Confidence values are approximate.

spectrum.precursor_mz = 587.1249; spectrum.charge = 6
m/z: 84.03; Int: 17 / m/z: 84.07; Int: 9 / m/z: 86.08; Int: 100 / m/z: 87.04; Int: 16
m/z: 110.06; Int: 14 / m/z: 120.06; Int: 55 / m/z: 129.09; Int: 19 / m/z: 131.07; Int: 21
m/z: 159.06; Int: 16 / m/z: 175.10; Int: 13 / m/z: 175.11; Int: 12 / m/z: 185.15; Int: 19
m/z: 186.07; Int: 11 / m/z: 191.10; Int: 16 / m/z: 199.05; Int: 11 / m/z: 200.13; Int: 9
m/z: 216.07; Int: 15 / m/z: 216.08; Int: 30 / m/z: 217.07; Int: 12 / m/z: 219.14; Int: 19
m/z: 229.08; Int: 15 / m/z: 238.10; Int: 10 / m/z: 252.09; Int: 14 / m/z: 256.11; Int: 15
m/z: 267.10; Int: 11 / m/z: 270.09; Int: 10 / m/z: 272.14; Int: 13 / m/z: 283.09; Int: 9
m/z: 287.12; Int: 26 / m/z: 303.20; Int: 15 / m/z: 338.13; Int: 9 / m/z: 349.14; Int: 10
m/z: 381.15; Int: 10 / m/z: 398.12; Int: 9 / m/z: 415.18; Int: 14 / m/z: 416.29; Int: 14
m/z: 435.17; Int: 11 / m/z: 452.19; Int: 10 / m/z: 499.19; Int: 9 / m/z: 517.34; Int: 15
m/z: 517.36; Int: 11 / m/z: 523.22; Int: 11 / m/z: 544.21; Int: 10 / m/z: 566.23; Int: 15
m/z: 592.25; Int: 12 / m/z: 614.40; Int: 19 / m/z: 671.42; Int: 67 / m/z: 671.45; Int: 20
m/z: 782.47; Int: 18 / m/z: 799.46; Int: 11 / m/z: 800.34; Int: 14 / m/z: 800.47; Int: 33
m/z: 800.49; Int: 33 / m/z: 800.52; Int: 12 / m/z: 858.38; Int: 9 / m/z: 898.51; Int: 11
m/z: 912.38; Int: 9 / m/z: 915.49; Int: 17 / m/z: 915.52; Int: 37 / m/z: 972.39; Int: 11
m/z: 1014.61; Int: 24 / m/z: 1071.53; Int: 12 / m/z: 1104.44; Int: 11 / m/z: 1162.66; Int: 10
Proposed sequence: SAIANAEHNYEMDANNLVISQAFVDEGPTLKR
Confidence in the match: possible
Close rivals: none found
Measured neutral mass: 3516.706 Da
Identified fragments: 416.29: y3; 517.34: y4; 614.40: y5; 671.42: y6; 800.47: y7; 915.49: y8; 592.25: b11-17^2+

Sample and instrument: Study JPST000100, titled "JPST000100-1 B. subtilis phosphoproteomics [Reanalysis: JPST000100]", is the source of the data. Sample species: Bacillus subtilis. Conditions of this sample: extract: phosphopeptide enrichment. Digestion was done with trypsin. The instrument was TripleTOF 5600.